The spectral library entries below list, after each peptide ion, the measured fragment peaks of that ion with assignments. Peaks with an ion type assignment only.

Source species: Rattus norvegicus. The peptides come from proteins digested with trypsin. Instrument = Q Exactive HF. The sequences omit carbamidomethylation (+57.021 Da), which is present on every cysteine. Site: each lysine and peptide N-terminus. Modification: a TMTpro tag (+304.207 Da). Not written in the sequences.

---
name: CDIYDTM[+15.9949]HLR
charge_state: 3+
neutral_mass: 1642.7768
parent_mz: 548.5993
m_z: [110.071, 136.076, 158.092, 175.119, 213.134, 251.150, 279.098, 288.203, 305.214, 408.236, 425.262, 437.250, 465.245, 508.300, 572.298, 580.272, 609.347, 665.362, 673.345, 693.356, 724.374, 770.361, 771.351, 788.372, 828.423, 856.418, 887.436, 933.423, 951.435, 971.445, 1000.522, 1072.494, 1115.547]
rel_int: [24, 53, 1, 12, 2, 1, 4, 7, 8, 3, 11, 2, 16, 10, 5, 100, 26, 11, 10, 31, 39, 2, 1, 14, 1, 2, 34, 2, 11, 5, 2, 1, 3]
ion: ["Imm-H", "Imm-Y", "y1-NH3", "y1", "y3²⁺", "internal-HL", "internal-YD", "y2", "whole tag", "y3-NH3", "y3", "a1", "b1", "y4-CH4SO", "y4", "b2", "y5-CH4SO", "a3", "y5", "b3", "y6-CH4SO", "y6-H2O", "y6-NH3", "y6", "a4", "b4", "y7-CH4SO", "y7-H2O", "y7", "b5", "y8-CH4SO", "b6", "y9-CH4SO"]
P(correct): 0.99

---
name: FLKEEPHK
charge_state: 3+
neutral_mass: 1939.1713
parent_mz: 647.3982
m_z: [110.071, 305.214, 424.288, 451.320, 452.283, 565.367, 588.379, 685.432, 796.463, 814.474, 943.517, 970.589, 997.666, 1126.711, 1227.759, 1255.755, 1375.825, 1461.872, 1489.867, 1940.178]
rel_int: [13, 23, 5, 42, 14, 7, 19, 63, 5, 6, 9, 5, 3, 15, 11, 40, 3, 6, 14, 100]
ion: ["Imm-H", "whole tag", "a1", "y1", "b1", "b2", "y2", "y3", "y4-H2O", "y4", "y5", "precursor²⁺", "b3", "b4", "a5", "b5", "y6", "a7", "b7", "precursor"]
P(correct): 0.99